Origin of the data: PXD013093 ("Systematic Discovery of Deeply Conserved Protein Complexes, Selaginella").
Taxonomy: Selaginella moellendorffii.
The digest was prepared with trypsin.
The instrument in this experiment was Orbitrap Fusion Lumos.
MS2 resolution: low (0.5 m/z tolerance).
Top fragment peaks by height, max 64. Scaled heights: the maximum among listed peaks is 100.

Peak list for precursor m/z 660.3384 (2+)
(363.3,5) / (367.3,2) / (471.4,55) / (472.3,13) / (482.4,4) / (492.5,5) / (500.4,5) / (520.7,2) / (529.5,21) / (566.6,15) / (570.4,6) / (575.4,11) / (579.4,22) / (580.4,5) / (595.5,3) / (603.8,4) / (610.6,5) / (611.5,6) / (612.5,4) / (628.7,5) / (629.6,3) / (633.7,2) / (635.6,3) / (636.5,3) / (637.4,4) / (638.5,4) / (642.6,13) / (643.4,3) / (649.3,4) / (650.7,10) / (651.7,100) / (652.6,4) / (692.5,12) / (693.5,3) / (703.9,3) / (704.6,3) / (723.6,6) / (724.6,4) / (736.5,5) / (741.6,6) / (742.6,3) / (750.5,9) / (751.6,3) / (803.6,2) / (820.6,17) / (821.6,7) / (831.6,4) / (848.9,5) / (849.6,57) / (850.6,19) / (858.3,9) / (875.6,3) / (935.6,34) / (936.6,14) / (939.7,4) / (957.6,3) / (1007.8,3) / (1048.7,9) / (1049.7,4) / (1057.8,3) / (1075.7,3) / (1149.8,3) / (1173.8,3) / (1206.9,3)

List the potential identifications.
LGTLDQISESEK
Estimated confidence: very high, 99%

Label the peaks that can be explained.
* 363.3 = y3
* 367.3 = b4-H2O
* 482.4 = b5-H2O
* 492.5 = y4
* 500.4 = b5
* 566.6 = y10-H2O++
* 575.4 = y10++
* 579.4 = y5
* 580.4 = y5 13C
* 611.5 = b6-NH3
* 651.7 = p-H2O++
* 692.5 = y6
* 693.5 = y6 13C
* 723.6 = b7-H2O
* 741.6 = b7
* 742.6 = b7 13C
* 803.6 = y7-NH3
* 820.6 = y7
* 821.6 = y7 13C
* 935.6 = y8
* 936.6 = y8 13C
* 939.7 = b9-H2O
* 957.6 = b9
* 1048.7 = y9
* 1049.7 = y9 13C
* 1149.8 = y10
* 1173.8 = b11
* 1206.9 = y11

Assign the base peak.
m/z 651.7 represents p-H2O++, namely the whole peptide after loss of water.

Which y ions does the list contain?
y3, y4, y5, y6, y7, y8, y9, y10 and y11.

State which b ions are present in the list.
b5, b7, b9 and b11.